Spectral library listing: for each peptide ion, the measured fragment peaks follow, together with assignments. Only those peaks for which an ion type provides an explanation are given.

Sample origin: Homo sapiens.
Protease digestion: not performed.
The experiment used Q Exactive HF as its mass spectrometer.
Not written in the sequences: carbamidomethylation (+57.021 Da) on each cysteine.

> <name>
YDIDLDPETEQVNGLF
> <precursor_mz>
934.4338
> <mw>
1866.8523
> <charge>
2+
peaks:
[136.076,999] [Y immonium]
[166.087,202] [y1]
[251.103,137] [a2]
[279.098,247] [b2]
[285.156,361] [NGL internal]
[344.147,213] [DID internal]
[392.182,190] [b3]
[457.231,301] [DIDL internal]
[507.210,791] [b4]
[585.252,184] [PETEQ internal]
[592.298,125] [a5]
[620.295,203] [b5]
[684.322,266] [PETEQV internal]
[717.311,128] [b6-H2O]
[735.321,676] [b6]
[961.411,115] [b8]
[1116.532,125] [y10-NH3]
[1133.551,554] [y10]
[1319.560,231] [b11]
Match probability: 0.99

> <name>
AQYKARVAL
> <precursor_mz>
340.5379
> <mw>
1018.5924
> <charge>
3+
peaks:
[72.081,65] [V immonium]
[84.082,111] [K-NH3 immonium]
[86.097,352] [L/I immonium]
[112.087,51] [R-NH3 immonium]
[132.102,127] [y1]
[136.076,208] [Y immonium]
[200.103,160] [b2]
[203.139,34] [y2]
[329.224,38] [y6^2+]
[409.238,48] [b7^2+]
[458.312,35] [y4]
[529.347,422] [y5]
[657.443,215] [y6]
[718.401,108] [b6]
[800.440,114] [b7-NH3]
[820.505,295] [y7]
[931.538,999] [y8-NH3]
Match probability: 0.99